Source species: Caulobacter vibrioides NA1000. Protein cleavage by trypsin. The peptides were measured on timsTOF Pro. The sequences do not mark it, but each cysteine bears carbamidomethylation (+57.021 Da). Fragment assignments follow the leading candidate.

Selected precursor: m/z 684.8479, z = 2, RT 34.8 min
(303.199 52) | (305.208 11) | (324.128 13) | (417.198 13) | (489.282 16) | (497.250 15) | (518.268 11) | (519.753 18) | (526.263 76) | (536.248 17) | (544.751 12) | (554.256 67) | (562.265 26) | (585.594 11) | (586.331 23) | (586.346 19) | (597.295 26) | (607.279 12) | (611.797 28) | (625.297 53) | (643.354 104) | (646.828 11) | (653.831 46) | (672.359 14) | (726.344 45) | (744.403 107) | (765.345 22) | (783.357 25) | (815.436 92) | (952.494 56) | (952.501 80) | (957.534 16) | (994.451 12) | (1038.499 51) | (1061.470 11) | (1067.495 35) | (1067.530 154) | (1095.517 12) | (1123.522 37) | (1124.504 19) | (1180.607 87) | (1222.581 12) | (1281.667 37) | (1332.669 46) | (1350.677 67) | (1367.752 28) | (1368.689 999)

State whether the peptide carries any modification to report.
No, none to report.

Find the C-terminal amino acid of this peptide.
Lysine (K)

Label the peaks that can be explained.
y3: 303.199
y4: 489.282
y5: 586.331
y6: 643.354
y7: 744.403
y8: 815.436
y9: 952.501
y10: 1067.530
y11: 1180.607
y12: 1281.667
b4: 417.198
b5: 554.256
b6: 625.297
b7: 726.344
b8: 783.357
b11: 1123.522
b11++: 562.265
b12: 1222.581
b12++: 611.797
b5-H2O: 536.248
b6-H2O: 607.279
b8-H2O: 765.345
a5: 526.263
a6: 597.295
a11: 1095.517
p: 1368.689
internal DHA: 324.128

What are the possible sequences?
STIDHATGPWGVK - firm

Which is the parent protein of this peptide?
Protein QmcA (CCNA_03485, A0A0H3CDE5), residues 142 to 154.

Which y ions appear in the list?
y3, y4, y5, y6, y7, y8, y9, y10, y11 and y12.

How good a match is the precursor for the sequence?
The computed m/z is 684.8490; the error is therefore -1.5 ppm.

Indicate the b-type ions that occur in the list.
b4, b5, b6, b7, b8, b11 and b12.